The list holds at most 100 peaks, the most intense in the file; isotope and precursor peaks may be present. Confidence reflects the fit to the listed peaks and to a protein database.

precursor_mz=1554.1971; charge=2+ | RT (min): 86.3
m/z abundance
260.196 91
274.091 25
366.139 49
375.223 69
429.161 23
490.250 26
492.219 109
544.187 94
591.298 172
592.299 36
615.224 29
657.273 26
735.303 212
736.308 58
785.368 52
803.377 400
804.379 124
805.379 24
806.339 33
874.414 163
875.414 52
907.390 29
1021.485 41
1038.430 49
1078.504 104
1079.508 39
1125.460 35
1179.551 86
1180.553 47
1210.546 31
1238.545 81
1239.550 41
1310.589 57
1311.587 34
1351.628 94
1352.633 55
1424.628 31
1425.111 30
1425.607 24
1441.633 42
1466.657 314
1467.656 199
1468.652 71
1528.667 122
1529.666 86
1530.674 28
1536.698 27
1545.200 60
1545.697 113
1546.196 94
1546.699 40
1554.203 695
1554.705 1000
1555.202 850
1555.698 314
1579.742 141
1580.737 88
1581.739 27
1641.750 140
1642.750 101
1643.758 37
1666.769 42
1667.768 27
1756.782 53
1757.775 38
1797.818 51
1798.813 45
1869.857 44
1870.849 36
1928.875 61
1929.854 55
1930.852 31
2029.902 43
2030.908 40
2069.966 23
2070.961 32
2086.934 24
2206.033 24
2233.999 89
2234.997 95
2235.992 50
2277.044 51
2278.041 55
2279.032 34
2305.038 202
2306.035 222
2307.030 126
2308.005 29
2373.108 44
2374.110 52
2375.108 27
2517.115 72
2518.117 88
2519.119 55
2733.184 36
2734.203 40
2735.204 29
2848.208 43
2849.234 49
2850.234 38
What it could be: {"YRGDQDATMSILDISMMTGFAPDTDDLK": "99%"}
Mods: none
Chemical formula: C131H207N33O48S3
Precursor mass error: -4.4 ppm
From protein: Complement C3 (C3, P01024)
Protein's organism: Homo sapiens
Observed mass: 3106.380 Da
Order taken from the database: Y1-D4, Q5-D6, P22-D23, L27-K28
Fragment assignments: p^2+i = 1554.705, p^2+2i = 1555.202, p^2 = 1554.203, y_7 = 803.377, p^2+3i = 1555.698, b_13 = 1466.657, b_21+i = 2306.035, b_6 = 735.303, b_21 = 2305.038, b_13+i = 1467.656, y_5 = 591.298, y_8 = 874.414, b_14 = 1579.742, y_15 = 1641.750, b_21+2i = 2307.030, y_7+i = 804.379, y_14 = 1528.667, p-H2O^2+i = 1545.697, b_4 = 492.219, y_10 = 1078.504, y_15+i = 1642.750, b_20+i = 2234.997, p-H2O^2+2i = 1546.196, internal PDTDD = 544.187, b_12 = 1351.628, y_2 = 260.196, b_20 = 2233.999, b_23+i = 2518.117, b_14+i = 1580.737, y_11 = 1179.551, y_14+i = 1529.666, b_11 = 1238.545, b_23 = 2517.115, b_13+2i = 1468.652, y_3 = 375.223, p-H2O^2 = 1545.200, b_6+i = 736.308, y_12 = 1310.589, b_23+2i = 2519.119, b_12+i = 1352.633, a_21+i = 2278.041, y_16 = 1756.782, y_7-H2O = 785.368, y_8+i = 875.414, y_22+i = 2374.110, a_21 = 2277.044, b_16 = 1797.818, b_20+2i = 2235.992, b_9 = 1038.430, b_26+i = 2849.234, y_11+i = 1180.553, b_16+i = 1798.813, y_22 = 2373.108, y_17 = 1869.857, b_26 = 2848.208, b_18 = 2029.902, y_13 = 1441.633, b_15 = 1666.769, b_11+i = 1239.550, y_9 = 1021.485, b_25+i = 2734.203, p-H2O^2+3i = 1546.699, b_18+i = 2030.908, y_10+i = 1079.508, y_16+i = 1757.775, b_26+2i = 2850.234, y_15+2i = 1643.758, y_17+i = 1870.849, b_25 = 2733.184, y_5+i = 592.299, b_10 = 1125.460, a_21+2i = 2279.032, y_12+i = 1311.587, b_7 = 806.339, y_19+i = 2070.961, a_11 = 1210.546, b_25+2i = 2735.204, b_8 = 907.390, y_14+2i = 1530.674, b_14+2i = 1581.739, b_15+i = 1667.768, y_22+2i = 2375.108, y_4 = 490.250, internal PDTDDL = 657.273, y_7+2i = 805.379, b_19 = 2086.934, y_19 = 2069.966, internal PDTD = 429.161

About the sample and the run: The sample was obtained from Homo sapiens. Sample details: material: depleted plasma; treatment: adalimumab; clinical group: axial spondyloarthritis, non-responder. Digestion of the proteins employed trypsin. Instrument = Q Exactive HF.